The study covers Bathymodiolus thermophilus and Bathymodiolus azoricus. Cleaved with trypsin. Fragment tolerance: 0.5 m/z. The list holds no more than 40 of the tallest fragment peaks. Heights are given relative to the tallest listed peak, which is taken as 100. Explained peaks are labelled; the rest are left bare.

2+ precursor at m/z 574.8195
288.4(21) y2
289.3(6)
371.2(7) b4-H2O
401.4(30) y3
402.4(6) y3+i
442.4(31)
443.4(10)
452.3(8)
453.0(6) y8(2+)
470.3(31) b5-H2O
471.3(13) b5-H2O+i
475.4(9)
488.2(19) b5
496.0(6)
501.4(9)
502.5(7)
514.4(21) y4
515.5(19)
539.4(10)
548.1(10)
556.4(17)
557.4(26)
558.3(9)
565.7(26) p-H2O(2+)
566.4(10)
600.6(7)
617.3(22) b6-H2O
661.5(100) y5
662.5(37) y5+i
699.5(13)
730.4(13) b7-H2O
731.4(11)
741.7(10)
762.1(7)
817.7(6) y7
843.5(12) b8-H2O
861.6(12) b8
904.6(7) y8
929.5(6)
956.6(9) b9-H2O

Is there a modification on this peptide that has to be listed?
Negative.

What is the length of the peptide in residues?
The peptide has 10 residues.

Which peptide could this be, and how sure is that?
EDSGVFLLIR - 0.99